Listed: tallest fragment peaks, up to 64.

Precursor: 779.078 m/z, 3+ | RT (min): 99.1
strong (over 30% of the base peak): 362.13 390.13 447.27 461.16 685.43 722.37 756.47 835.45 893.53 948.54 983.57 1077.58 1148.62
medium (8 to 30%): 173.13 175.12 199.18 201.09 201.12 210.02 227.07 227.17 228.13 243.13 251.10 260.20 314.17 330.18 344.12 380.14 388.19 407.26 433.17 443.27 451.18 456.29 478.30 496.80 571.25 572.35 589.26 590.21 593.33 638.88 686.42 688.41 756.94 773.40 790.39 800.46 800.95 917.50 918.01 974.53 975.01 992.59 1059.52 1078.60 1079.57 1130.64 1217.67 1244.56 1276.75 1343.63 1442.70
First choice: [Gln->pyro-Glu]-QYLNSFSHVGAGVVHAINAIVR (99%)
Elemental formula: C106H163N31O29; Intensity explained: 35%; Measured neutral mass: 2334.212 Da; Order not shown by the fragments: Q1-L3, G10-G12, N18-V21
Peak labels:
- y1, 175.12
- y5, 572.35
- y6, 685.43
- y7, 756.47
- y8, 893.53
- y8++, 447.27
- y9, 992.59
- y9++, 496.80
- y13, 1276.75
- y13++, 638.88
- y14++, 688.41
- y15++, 756.94
- y16++, 800.46
- y18++, 917.50
- y19++, 974.53
- b3, 388.19
- b5, 589.26
- b12, 1244.56
- b13, 1343.63
- b14, 1442.70
- b15++, 790.39
- b5-H2O, 571.25
- precursor-NH3+++, 773.40
- internal VGA, 228.13

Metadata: The sample was sourced from Homo sapiens. Recorded for this sample: material: lung tissue; clinical group: lung adenocarcinoma tumor; method: nanoLC-MS/MS, Q Exactive Plus, data-dependent, label-free. Dissociation method: HCD.